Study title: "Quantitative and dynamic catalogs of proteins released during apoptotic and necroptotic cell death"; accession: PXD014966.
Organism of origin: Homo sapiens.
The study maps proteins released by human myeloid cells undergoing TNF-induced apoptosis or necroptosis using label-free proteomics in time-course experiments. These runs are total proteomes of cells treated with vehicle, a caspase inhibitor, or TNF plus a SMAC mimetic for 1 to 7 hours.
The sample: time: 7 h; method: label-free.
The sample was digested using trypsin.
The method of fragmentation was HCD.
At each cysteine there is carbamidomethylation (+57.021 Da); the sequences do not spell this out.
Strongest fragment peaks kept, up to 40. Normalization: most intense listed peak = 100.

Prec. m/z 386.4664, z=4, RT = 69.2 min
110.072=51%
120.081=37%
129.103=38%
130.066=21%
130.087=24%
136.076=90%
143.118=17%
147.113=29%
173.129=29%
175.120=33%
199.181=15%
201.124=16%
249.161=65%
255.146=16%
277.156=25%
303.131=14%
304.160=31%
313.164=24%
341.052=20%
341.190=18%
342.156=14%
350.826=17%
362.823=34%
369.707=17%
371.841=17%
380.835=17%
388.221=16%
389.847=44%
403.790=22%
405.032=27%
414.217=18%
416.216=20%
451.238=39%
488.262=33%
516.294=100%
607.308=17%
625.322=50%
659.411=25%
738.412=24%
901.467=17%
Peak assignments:
y1	147.113
y3	341.190
y4	488.262
y5	625.322
y5²⁺	313.164
y6	738.412
y6²⁺	369.707
y7	901.467
y7²⁺	451.238
b2	201.124
b5	416.216
y1-H2O	129.103
y1-NH3	130.087
a2	173.129
a5	388.221
int. IY-CO	249.161
int. IY	277.156
int. SSAG	303.131
int. HFG	342.156
int. YLH	414.217
imm. H	110.072
imm. F	120.081
imm. Y	136.076
Sequence: LSSAGLIYLHFGHK
Est. probability: 99%
Molecular formula: C73H111N19O18
Precursor error: +0.7 ppm
Share of listed intensity explained: 60%
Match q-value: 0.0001